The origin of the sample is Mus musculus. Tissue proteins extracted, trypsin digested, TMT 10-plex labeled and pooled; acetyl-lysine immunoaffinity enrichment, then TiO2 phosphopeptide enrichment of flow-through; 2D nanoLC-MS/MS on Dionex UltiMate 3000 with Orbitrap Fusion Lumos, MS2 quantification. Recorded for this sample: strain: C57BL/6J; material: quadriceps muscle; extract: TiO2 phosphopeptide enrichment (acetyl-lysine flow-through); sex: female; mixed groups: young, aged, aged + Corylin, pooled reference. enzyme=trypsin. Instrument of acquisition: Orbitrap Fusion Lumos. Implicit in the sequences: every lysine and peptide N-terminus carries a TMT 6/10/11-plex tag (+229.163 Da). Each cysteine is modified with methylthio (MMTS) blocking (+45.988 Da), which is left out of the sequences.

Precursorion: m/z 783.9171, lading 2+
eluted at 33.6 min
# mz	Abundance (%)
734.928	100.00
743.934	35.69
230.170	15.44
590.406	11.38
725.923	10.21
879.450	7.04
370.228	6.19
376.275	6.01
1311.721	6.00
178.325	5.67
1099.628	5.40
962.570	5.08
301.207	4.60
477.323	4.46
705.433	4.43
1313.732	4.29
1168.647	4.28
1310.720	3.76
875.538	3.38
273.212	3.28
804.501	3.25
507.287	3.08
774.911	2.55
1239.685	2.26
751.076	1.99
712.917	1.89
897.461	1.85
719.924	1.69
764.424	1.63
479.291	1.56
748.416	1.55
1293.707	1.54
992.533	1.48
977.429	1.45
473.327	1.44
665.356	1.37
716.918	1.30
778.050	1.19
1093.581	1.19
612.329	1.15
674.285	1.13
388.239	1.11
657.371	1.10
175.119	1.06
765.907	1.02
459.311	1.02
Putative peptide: AS(ph)HSAVDITK - 99%
Modified residues: phosphorylation on S2
Calculated monoisotopic mass: 1565.8220 Da
Error: -1.5 ppm
Explained intensity: 69%
Bonds covered: 9 of 9
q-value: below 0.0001
Species: Mus musculus
Measured neutral mass: 1565.820 Da
Order not shown by the fragments: none
Fragment assignments:
376.275  y1
477.323  y2
590.406  y3
705.433  y4
804.501  y5
875.538  y6
962.570  y7
1099.628  y8
301.207  b1
977.429  b7
459.311  y2-H2O
1168.647  y9-H3PO4
370.228  b2-H3PO4
507.287  b3-H3PO4
674.285  b4-H2O
665.356  b5-H3PO4
764.424  b6-H3PO4
879.450  b7-H3PO4
992.533  b8-H3PO4
1093.581  b9-H3PO4
273.212  a1
734.928  precursor-H3PO4++
774.911  precursor-H2O++
230.170  cleaved tag